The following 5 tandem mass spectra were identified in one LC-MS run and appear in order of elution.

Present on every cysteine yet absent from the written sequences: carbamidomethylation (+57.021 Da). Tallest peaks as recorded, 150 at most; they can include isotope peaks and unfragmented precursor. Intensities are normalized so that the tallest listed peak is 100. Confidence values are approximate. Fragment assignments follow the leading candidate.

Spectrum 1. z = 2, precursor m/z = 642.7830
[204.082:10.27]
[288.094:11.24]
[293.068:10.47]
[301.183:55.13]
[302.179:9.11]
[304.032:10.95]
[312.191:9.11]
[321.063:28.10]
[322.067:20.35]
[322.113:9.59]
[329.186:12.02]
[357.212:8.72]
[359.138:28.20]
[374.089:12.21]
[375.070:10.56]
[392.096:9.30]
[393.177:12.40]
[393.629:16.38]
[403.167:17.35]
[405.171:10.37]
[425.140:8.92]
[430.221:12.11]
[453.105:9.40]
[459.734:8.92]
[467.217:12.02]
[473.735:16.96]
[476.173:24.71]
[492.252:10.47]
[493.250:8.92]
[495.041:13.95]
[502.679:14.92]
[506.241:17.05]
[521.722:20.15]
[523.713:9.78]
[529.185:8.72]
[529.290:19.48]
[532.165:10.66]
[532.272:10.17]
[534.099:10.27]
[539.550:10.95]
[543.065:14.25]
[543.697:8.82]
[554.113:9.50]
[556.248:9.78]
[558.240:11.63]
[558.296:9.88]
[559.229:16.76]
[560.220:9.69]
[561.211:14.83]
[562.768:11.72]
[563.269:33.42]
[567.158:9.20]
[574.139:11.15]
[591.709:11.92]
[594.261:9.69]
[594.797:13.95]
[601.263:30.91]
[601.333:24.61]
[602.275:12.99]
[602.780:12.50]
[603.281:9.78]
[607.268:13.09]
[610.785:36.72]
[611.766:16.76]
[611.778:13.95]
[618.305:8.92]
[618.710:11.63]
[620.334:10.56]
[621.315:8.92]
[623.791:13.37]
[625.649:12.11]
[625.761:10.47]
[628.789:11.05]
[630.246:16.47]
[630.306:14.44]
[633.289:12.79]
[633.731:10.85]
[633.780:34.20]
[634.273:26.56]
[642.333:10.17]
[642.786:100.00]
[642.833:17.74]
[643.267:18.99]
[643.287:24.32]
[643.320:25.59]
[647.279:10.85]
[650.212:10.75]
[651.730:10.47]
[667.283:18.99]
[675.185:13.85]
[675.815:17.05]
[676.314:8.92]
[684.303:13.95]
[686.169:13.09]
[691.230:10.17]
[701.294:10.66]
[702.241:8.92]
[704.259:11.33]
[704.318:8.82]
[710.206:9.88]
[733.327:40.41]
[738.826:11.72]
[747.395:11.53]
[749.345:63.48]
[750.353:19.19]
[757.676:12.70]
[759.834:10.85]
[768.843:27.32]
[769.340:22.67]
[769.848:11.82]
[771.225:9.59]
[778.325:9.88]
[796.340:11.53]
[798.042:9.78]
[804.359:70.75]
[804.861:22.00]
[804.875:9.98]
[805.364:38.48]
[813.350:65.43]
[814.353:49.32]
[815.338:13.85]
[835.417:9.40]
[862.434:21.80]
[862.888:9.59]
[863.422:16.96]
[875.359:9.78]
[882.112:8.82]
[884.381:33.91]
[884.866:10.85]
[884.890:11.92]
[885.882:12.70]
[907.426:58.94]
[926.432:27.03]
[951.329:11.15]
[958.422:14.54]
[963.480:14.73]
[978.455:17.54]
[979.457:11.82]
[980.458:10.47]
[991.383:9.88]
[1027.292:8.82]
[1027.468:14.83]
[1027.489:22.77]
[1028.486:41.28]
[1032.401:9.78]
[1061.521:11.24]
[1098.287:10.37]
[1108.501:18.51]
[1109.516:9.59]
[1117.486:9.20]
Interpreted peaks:
b3: 359.138
y4-CH4SO: 492.252
y4: 556.248
y9^2+: 562.768
b5: 601.263
prec-CH4SO^2+: 610.785
prec-H2O^2+: 633.780
prec-NH3^2+: 634.273
prec^2+: 642.786
prec^2+ M+1: 643.287
y5-NH3: 667.283
y5: 684.303
y6-NH3: 796.340
y6: 813.350
y6 M+1: 814.353
y7-CH4SO: 862.434
b7-NH3: 875.359
y7: 926.432
y8-CH4SO: 963.480
y8: 1027.489
Peptide candidates:
#1 CPTLEQYAM[Oxidation]R (confidence 99%)
Calculated mass: 1283.5638 Da
Intensity explained: 22%
Another precursor seems to contribute: CCAADDKEACFAVEGPK, 3+, precursor 643.26. Ions: y3 301.183, y5 529.290, y7 747.395, y8 907.426

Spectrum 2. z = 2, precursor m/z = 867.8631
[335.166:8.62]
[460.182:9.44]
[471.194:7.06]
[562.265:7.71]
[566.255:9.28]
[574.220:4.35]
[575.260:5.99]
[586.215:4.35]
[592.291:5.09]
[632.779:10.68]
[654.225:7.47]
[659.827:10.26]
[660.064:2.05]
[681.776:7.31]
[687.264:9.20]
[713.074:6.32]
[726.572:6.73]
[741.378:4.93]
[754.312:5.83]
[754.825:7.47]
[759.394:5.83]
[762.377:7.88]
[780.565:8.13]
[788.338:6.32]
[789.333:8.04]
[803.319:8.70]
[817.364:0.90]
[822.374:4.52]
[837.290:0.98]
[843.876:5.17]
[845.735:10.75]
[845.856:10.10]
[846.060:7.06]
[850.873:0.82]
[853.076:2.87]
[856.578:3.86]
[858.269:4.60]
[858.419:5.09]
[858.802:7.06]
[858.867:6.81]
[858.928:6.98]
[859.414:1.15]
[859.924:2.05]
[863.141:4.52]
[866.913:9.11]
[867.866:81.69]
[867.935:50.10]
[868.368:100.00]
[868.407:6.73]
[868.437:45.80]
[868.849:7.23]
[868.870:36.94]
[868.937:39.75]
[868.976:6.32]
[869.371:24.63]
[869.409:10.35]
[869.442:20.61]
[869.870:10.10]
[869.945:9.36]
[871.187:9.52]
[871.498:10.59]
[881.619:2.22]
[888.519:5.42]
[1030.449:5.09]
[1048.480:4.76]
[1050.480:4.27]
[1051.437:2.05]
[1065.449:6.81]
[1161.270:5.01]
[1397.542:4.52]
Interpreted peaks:
int. WGDT: 460.182
b4: 471.194
y9-H2O^2+: 566.255
y9^2+: 575.260
b5: 586.215
y4: 592.291
y10^2+: 632.779
b6: 687.264
y12^2+: 754.312
y6: 822.374
prec-H2O^2+: 858.867
prec^2+: 867.866
prec^2+ M+1: 868.368
y8-H2O: 1030.449
y8: 1048.480
Peptide candidates:
#1 [Acetyl]-ANWGDTPETEECRK (confidence 90%)
Calculated mass: 1733.7315 Da
Intensity explained: 34%

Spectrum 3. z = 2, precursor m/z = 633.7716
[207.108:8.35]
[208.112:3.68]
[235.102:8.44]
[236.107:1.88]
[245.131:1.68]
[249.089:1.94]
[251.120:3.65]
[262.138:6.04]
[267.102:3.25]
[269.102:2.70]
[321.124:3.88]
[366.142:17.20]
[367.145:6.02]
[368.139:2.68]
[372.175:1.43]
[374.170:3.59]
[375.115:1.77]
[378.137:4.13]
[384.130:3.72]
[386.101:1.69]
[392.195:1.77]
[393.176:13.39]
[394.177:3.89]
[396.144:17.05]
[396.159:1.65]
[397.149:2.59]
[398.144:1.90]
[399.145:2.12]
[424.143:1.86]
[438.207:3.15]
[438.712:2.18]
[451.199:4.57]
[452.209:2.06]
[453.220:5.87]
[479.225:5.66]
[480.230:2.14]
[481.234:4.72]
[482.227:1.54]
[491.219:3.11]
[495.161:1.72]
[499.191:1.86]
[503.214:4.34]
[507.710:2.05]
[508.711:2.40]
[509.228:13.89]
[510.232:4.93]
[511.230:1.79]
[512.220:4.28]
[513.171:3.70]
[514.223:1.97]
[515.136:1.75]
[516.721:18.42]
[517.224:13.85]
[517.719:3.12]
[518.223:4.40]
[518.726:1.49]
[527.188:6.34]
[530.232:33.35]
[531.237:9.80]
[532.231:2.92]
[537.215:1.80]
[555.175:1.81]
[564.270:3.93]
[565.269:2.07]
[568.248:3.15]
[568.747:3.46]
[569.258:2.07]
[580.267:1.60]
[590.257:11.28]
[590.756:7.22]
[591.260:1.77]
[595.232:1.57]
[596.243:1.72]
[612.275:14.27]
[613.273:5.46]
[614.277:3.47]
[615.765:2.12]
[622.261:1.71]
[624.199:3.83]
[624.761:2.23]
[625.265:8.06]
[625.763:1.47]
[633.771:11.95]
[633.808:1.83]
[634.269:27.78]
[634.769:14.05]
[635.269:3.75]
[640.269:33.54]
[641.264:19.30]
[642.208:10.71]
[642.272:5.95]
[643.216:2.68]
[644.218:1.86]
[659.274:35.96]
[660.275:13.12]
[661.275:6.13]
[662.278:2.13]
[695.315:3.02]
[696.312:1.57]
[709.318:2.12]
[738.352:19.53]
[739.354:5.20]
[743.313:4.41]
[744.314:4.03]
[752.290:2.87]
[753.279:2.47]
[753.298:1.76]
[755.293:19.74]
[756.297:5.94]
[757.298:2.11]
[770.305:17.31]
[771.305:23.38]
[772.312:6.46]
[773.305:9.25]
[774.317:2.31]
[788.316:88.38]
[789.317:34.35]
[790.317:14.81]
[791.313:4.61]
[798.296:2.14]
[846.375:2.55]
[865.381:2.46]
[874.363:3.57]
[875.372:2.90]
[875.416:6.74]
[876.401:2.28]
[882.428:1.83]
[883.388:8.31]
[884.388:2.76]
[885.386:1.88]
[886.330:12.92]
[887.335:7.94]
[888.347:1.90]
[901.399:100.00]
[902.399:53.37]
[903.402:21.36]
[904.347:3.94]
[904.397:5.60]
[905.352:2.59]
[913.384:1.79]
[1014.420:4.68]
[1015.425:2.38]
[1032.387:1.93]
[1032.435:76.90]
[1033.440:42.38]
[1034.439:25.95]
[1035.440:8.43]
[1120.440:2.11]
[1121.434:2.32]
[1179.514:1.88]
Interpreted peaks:
a2: 207.108
b2: 235.102
b2 M+1: 236.107
int. ML: 245.131
y2: 262.138
int. HM: 269.102
b3: 366.142
b3 M+1: 367.145
int. LEE: 372.175
int. MLE: 374.170
int. EEH-H2O: 378.137
int. HMD: 384.130
int. FML: 392.195
y3: 393.176
y3 M+1: 394.177
int. EEH: 396.144
int. EEH M+1: 397.149
int. EHM: 398.144
y7^2+: 451.199
b4: 479.225
b4 M+1: 480.230
b8^2+: 503.214
y8-H2O^2+: 507.710
int. LEEH: 509.228
int. LEEH M+1: 510.232
y4-H2O: 512.220
int. EHMD: 513.171
y8^2+: 516.721
y8^2+ M+1: 517.224
int. EEHM: 527.188
y4: 530.232
y4 M+1: 531.237
y9^2+: 590.257
y9^2+ M+1: 590.756
y9^2+ M+2: 591.260
prec-H2O^2+: 624.761
prec-NH3^2+: 625.265
prec-NH3^2+ M+1: 625.763
prec^2+: 633.771
y5-H2O: 641.264
y5-H2O M+1: 642.272
y5: 659.274
y5 M+1: 660.275
y5 M+2: 661.275
y5 M+3: 662.278
y6-H2O: 770.305
y6-NH3: 771.305
y6-NH3 M+1: 772.312
y6: 788.316
y6 M+1: 789.317
y6 M+2: 790.317
a7: 846.375
b7: 874.363
b7 M+1: 875.372
y7-H2O: 883.388
y7-H2O M+1: 884.388
y7-H2O M+2: 885.386
y7: 901.399
y7 M+1: 902.399
y7 M+2: 903.402
y8-H2O: 1014.420
y8-H2O M+1: 1015.425
y8: 1032.435
y8 M+1: 1033.440
y8 M+2: 1034.439
y8 M+3: 1035.440
b9: 1120.440
b9 M+1: 1121.434
y9: 1179.514
Peptide candidates:
#1 SFMLEEHMDK (confidence 99%)
Calculated mass: 1265.5420 Da
Intensity explained: 71%

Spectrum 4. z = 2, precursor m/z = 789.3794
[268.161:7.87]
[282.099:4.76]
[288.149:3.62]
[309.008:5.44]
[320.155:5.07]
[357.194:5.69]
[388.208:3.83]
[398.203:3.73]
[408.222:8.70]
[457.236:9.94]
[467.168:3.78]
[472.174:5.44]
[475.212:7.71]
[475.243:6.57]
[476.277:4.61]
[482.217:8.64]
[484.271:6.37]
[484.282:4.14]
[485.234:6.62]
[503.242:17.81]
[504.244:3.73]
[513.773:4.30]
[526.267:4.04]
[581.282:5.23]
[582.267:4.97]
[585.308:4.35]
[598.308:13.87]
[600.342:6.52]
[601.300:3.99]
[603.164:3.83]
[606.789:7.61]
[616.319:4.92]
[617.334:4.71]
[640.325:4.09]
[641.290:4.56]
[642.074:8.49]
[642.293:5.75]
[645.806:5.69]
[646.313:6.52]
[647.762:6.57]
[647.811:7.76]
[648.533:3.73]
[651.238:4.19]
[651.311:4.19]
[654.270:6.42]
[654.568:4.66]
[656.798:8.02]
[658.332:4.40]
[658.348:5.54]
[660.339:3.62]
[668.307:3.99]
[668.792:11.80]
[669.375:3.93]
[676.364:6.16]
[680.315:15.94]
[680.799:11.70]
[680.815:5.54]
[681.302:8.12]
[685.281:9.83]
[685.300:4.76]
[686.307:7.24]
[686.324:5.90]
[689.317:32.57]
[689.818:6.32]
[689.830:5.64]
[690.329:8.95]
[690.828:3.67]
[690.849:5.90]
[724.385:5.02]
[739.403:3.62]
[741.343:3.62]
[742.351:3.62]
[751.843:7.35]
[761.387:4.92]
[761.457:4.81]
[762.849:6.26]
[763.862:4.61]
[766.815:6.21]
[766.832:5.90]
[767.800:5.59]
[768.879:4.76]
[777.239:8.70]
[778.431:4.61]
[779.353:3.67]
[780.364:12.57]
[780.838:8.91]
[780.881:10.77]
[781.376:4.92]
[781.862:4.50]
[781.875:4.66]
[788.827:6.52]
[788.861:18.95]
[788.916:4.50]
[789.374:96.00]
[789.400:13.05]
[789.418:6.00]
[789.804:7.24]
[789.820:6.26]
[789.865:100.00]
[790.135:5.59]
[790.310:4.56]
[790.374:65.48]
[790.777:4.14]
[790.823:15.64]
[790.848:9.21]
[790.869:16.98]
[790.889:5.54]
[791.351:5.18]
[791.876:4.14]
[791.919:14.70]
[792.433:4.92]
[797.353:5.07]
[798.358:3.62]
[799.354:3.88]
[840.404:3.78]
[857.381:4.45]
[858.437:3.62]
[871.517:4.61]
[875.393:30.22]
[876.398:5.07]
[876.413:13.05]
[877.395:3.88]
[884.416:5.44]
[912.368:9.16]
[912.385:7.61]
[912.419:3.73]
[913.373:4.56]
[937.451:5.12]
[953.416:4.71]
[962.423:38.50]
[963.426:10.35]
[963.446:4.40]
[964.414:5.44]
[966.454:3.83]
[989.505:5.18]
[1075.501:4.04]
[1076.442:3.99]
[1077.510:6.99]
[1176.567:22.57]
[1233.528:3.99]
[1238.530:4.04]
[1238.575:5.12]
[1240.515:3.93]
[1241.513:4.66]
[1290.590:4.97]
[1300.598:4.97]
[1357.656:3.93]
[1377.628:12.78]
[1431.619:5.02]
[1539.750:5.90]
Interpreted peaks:
b3: 288.149
a5: 475.243
b5-H2O: 485.234
b5: 503.242
b5 M+1: 504.244
y4: 526.267
b6-H2O: 598.308
b6: 616.319
y5: 641.290
b12-NH3^2+: 642.293
y11^2+: 645.806
y11^2+ M+1: 646.313
y12-H2O^2+: 680.315
y12-NH3^2+: 680.799
y12-H2O^2+ M+1: 680.815
y12-NH3^2+ M+1: 681.302
b7-NH3: 686.324
y12^2+: 689.317
y12^2+ M+1: 689.818
prec-H2O^2+: 780.364
prec-NH3^2+: 780.881
prec-NH3^2+ M+1: 781.376
prec-NH3^2+ M+2: 781.875
prec^2+: 789.374
y7-H2O: 857.381
y7: 875.393
y7 M+1: 876.398
y7 M+2: 877.395
b9: 937.451
y8: 962.423
y8 M+1: 963.426
y9: 1075.501
y10: 1176.567
y11: 1290.590
b12: 1300.598
y12: 1377.628
b13: 1431.619
Peptide candidates:
#1 SISNTLSPHDTFMK (confidence 99%)
Calculated mass: 1576.7555 Da
Intensity explained: 35%

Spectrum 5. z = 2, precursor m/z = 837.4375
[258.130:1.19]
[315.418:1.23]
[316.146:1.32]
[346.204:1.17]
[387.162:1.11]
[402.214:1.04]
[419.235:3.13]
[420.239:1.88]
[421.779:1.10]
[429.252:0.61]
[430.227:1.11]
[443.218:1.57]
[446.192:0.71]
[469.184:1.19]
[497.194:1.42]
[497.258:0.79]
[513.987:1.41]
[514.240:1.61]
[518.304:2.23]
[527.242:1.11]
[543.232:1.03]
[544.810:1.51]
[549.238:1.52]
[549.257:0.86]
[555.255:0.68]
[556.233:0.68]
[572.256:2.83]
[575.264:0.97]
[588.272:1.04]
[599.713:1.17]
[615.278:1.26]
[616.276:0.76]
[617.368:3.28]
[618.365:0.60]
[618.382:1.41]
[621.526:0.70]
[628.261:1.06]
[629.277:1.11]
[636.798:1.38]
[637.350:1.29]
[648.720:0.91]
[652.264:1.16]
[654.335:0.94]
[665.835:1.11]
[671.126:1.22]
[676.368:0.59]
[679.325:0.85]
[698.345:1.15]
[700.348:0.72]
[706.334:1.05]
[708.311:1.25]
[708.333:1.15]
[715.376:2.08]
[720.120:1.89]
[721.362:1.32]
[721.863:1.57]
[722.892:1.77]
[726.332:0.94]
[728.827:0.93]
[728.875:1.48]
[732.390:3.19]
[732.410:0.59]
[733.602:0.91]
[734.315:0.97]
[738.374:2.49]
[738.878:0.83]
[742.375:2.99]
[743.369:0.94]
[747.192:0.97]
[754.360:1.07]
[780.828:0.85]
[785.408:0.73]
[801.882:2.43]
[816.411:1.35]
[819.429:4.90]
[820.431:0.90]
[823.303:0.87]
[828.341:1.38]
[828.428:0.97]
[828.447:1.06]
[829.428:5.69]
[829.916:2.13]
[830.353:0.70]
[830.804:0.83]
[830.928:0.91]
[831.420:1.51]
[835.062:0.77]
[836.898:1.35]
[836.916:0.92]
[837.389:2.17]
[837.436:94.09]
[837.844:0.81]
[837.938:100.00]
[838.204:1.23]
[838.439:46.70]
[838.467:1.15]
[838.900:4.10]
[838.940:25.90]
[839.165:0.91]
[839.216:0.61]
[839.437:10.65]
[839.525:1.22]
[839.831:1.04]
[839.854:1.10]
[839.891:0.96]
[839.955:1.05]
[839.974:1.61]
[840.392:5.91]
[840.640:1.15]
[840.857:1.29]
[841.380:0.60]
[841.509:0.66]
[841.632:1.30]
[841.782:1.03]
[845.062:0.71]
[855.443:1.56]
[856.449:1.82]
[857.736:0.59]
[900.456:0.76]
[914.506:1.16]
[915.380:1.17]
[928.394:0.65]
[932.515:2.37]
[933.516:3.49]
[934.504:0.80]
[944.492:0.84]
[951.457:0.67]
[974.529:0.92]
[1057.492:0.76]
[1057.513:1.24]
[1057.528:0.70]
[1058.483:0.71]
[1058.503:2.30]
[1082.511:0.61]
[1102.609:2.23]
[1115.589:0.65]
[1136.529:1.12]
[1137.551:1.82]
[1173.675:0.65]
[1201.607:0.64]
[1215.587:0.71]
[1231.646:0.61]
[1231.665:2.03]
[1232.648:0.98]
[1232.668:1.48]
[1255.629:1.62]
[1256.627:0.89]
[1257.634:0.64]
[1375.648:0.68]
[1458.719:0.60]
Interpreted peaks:
int. LSD: 316.146
y3-NH3: 402.214
y3: 419.235
y3 M+1: 420.239
b4: 443.218
y4: 518.304
b5: 572.256
y5: 617.368
b6: 629.277
y6-NH3: 715.376
y13-H2O^2+: 728.875
y6: 732.390
b7: 742.375
y7: 819.429
y7 M+1: 820.431
prec-H2O^2+: 828.447
prec^2+: 837.436
prec^2+ M+1: 837.938
prec^2+ M+2: 838.439
prec^2+ M+3: 838.940
b8: 855.443
y8-H2O: 914.506
y8: 932.515
b10: 1057.513
y10: 1102.609
y11: 1231.665
y11 M+1: 1232.668
b12: 1255.629
b12 M+1: 1256.627
b12 M+2: 1257.634
Peptide candidates:
#1 KAQDEGLLSDVVPFR (confidence 99%)
Calculated mass: 1672.8784 Da
Intensity explained: 67%

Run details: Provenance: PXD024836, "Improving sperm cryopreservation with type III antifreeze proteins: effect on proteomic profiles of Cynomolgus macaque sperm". The sample: organism: Macaca fascicularis; material: sperm. The digestion used trypsin. Run on timsTOF Pro.